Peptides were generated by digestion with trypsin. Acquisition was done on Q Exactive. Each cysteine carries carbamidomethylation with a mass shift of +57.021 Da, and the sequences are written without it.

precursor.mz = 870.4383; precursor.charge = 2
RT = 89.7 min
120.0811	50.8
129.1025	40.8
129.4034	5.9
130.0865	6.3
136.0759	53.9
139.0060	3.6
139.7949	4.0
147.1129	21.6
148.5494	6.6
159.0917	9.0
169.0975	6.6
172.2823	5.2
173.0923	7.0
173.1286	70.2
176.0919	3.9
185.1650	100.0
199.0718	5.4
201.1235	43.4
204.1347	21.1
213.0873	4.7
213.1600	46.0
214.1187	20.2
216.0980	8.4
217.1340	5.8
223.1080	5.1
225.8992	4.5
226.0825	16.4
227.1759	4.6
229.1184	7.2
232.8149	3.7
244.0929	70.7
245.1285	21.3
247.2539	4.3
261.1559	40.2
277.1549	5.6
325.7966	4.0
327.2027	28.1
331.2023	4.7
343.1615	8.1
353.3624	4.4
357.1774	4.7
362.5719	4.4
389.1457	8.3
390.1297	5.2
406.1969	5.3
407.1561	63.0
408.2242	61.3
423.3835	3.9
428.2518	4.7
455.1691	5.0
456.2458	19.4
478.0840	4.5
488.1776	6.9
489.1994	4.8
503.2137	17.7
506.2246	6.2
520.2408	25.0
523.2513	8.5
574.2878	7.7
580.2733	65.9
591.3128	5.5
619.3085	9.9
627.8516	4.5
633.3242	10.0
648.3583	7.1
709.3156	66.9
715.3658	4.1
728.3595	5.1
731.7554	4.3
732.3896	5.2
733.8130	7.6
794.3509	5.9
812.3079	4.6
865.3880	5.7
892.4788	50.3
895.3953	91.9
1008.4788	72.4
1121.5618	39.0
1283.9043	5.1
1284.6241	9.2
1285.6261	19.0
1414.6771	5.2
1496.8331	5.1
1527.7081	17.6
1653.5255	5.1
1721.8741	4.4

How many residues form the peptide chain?
15 residues in total.

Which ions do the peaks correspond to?
147.1129 [y1 +K], 204.1347 [y2 +G], 261.1559 [y3 +G], 408.2242 [y4 +F], 523.2513 [y5 +D], 580.2733 [y6 +G], 709.3156 [y7 +E], 895.3953 [y8 +W], 1008.4788 [y9 +L], 1121.5618 [y10 +L], 1284.6241 [y11 +Y], 1527.7081 [y13 +NE], 213.1600 [b2 +IV], 327.2027 [b3 +N], 456.2458 [b4 +E], 619.3085 [b5 +Y], 732.3896 [b6 +L], 129.1025 [y1-18], 130.0865 [y1-17], 506.2246 [y5-17], 715.3658 [b6-17], 185.1650 [a2], 428.2518 [a4], 591.3128 [a5], 214.1187 [int. VN], 216.0980 [int. NE-28], 226.0825 [int. NE-18], 227.1759 [int. LL], 244.0929 [int. NE], 277.1549 [int. YL], 343.1615 [int. VNE], 389.1457 [int. NEY-18], 406.1969 [int. EYL], 407.1561 [int. NEY], 488.1776 [int. WEGD], 520.2408 [int. NEYL], 120.0811 [imm. F], 136.0759 [imm. Y], 159.0917 [imm. W]

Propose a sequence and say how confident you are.
- IVNEYLLWEGDFGGK - near certain, 99%